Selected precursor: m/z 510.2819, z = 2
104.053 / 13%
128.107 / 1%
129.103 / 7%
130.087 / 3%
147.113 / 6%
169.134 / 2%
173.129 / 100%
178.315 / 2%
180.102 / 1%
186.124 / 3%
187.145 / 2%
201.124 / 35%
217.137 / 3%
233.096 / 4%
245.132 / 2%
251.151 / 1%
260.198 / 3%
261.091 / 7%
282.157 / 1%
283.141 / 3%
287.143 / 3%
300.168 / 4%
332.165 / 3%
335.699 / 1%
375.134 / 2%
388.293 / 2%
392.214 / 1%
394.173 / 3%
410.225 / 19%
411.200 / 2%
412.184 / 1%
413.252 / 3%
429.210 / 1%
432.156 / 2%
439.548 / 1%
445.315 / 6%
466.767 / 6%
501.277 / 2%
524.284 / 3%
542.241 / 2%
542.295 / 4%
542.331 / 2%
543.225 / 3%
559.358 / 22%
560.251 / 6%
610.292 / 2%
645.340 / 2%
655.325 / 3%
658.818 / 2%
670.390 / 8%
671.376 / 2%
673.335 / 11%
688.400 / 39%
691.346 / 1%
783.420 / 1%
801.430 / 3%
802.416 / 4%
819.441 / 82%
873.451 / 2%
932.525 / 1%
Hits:
- SLMENGKIK, confident
Modifications: none
Chemical formula: C43H78N12O14S
Matched intensity: 87%
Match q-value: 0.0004
Organism: Homo sapiens
Specificity: one end was not made by the enzyme
Fragment matches: 104.053 is Imm-M; 129.103 is y(1)-H2O; 130.087 is y(1)-NH3; 147.113 is y(1); 173.129 is a(2); 186.124 is internal-GK; 201.124 is b(2); 217.137 is internal-LM-CO; 233.096 is internal-ME-CO; 245.132 is internal-LM; 260.198 is y(2); 261.091 is internal-ME; 300.168 is internal-NGK; 332.165 is b(3); 335.699 is y(6)-H2O++; 375.134 is internal-MEN; 388.293 is y(3); 410.225 is y(7)++; 413.252 is internal-NGKI; 429.210 is internal-ENGK; 432.156 is internal-MENG; 445.315 is y(4); 466.767 is y(8)++; 501.277 is precursor-H2O++; 542.331 is y(5)-NH3; 559.358 is y(5); 670.390 is y(6)-H2O; 671.376 is y(6)-NH3; 688.400 is y(6); 801.430 is y(7)-H2O; 802.416 is y(7)-NH3; 819.441 is y(7); 873.451 is b(8); 932.525 is y(8)

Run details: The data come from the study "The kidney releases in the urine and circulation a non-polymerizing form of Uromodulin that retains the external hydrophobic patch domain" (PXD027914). Species sampled: Homo sapiens. Recorded for this sample: method: Orbitrap Fusion Lumos, chymotrypsin digest, EThcD. Cleaved with chymotrypsin. Peptides were fragmented with HCD.